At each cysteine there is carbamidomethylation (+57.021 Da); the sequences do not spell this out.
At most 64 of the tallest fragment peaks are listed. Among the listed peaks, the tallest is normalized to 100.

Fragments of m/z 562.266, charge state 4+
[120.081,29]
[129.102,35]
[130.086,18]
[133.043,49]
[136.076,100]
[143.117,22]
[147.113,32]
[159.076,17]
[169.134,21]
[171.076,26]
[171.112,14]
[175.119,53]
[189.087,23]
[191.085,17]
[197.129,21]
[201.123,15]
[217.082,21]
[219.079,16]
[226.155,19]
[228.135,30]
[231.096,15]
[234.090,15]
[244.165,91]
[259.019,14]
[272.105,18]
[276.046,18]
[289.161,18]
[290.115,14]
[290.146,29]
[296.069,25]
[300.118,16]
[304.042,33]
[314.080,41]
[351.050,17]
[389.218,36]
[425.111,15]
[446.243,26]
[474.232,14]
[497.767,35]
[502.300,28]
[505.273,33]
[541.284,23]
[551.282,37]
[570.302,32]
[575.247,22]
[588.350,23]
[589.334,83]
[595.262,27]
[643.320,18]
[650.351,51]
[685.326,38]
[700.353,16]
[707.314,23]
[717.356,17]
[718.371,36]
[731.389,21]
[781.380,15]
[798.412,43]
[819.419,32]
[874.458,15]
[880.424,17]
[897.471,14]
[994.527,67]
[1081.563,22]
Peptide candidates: {"MSAVEGICTSESPVIDHQGTK": 0.99}
Mods: only the fixed ones; Formula: C92H152N26O35S2; Share of listed intensity explained: 28%; Species: Homo sapiens; Order not fixed by the main ion series: M1-S2, V4-G6, I7-E11, H17-T20
Peak annotations:
994.527: y9
133.043: imm. C(cam)
798.412: y7
685.326: y6
129.102: y1-H2O
497.767: y9(2+)
147.113: y1
570.302: y5
541.284: y10(2+)
575.247: b6
1081.563: y10
130.086: y1-NH3
272.105: b3-H2O
191.085: a2
219.079: b2
781.380: y7-NH3
897.471: y8
290.115: b3

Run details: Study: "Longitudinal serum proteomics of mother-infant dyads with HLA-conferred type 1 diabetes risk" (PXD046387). The specimen is from Homo sapiens. Sample details: material: serum; clinical group: HLA-conferred type 1 diabetes risk; time: time of delivery. The protease used was trypsin. Mass spectrometer Q Exactive HF, fragmentation HCD.